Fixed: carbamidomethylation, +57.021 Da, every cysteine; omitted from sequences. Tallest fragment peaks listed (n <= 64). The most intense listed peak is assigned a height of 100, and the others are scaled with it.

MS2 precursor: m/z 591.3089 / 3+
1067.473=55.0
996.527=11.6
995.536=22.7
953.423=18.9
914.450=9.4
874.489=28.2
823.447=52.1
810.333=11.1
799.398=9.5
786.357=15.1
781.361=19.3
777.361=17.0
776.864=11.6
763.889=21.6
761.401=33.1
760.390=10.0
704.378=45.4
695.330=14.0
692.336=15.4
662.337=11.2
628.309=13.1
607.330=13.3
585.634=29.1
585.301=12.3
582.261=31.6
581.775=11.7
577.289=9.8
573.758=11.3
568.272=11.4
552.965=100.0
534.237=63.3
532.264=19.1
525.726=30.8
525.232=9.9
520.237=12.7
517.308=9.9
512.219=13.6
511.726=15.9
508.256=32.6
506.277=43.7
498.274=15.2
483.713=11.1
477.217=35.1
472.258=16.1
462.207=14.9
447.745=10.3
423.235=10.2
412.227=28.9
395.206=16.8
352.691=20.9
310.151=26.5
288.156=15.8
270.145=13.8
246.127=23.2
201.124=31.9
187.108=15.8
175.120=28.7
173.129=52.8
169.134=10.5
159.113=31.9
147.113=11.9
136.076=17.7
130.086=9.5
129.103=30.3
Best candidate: DLERERAAANEQLTR - 0.90
Modified residues: none
Molecular formula: C71H122N26O27
Error: +4.3 ppm
Bonds covered: 7 of 14
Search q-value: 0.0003
From protein: MICOS complex subunit Mic19 (Chchd3, Q9CRB9)
Position in protein: 90-104
Taxon: Mus musculus
Observed mass: 1770.905 Da
Annotated peaks: y1 175.12, y4 517.31, y6 760.39, y12³⁺ 472.26, y14³⁺ 552.97, b6 799.40, b11²⁺ 628.31, b12²⁺ 692.34, y13-NH3²⁺ 763.89, a2 201.12, precursor-H2O³⁺ 585.30, precursor-NH3³⁺ 585.63

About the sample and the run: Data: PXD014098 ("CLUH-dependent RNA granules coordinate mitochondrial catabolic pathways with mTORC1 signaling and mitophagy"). In terms of species, the sample is from Mus musculus. Experimental condition: material: primary hepatocytes; genotype: liver-specific Cluh knockout. Digestion: trypsin. Run on Q Exactive, fragmented with HCD.